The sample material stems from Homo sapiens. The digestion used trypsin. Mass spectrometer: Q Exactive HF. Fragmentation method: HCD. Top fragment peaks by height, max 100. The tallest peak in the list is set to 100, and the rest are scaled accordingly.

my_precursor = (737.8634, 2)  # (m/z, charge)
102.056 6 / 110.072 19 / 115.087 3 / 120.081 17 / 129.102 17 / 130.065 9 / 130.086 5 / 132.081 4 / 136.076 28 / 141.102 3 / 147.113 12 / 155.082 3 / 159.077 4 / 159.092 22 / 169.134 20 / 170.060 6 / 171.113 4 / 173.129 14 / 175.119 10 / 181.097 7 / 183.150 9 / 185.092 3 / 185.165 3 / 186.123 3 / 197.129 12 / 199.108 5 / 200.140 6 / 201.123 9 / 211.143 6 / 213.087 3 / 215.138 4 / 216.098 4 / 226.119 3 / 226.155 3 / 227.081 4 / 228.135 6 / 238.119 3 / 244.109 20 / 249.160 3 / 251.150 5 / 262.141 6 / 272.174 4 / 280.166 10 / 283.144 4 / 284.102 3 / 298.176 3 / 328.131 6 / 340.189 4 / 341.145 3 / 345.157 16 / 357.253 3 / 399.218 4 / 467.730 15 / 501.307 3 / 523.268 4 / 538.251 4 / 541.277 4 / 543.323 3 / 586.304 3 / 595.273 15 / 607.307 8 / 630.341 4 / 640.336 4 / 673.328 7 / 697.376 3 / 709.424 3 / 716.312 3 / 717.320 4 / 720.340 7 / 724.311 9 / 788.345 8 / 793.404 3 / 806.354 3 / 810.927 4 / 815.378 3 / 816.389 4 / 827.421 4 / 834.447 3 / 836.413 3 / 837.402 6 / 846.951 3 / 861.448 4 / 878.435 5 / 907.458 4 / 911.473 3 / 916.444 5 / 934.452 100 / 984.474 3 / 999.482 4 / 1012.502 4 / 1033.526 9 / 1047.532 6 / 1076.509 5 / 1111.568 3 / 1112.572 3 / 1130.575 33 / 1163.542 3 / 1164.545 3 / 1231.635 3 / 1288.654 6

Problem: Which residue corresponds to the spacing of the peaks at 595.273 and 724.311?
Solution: A difference of 129.038 is observed; it matches glutamate (E), residue mass 129.043.

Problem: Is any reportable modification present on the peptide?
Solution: The answer is no.

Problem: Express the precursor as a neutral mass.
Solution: 1473.712 Da. Working: subtract the proton mass 1.00728 from the m/z, then multiply by 2.

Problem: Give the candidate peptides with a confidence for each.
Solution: WGTPVPLEGFEDK (very high, 99%)

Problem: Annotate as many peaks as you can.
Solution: 102.056 (imm(E)); 120.081 (imm(F)); 129.102 (y(1)-H2O); 130.086 (y(1)-NH3); 147.113 (y(1)); 159.077 (internal-GT); 159.092 (imm(W)); 169.134 (internal-PV-CO); 171.113 (internal-TP-CO); 181.097 (internal-TP-H2O); 183.150 (internal-PL-CO); 197.129 (internal-PV); 199.108 (internal-TP); 211.143 (internal-PL); 244.109 (b(2)); 262.141 (y(2)); 280.166 (internal-TPV-H2O); 298.176 (internal-TPV); 340.189 (internal-PLE); 345.157 (b(3)); 467.730 (y(8)(2+)); 523.268 (b(5)-H2O); 538.251 (y(4)); 541.277 (b(5)); 595.273 (y(5)); 607.307 (y(11)-H2O(2+)); 724.311 (y(6)); 837.402 (y(7)); 916.444 (y(8)-H2O); 934.452 (y(8)); 1033.526 (y(9)); 1112.572 (y(10)-H2O); 1130.575 (y(10)); 1231.635 (y(11)); 1288.654 (y(12))

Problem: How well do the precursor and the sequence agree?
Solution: A theoretical m/z of 737.8643 puts the error at -1.2 ppm.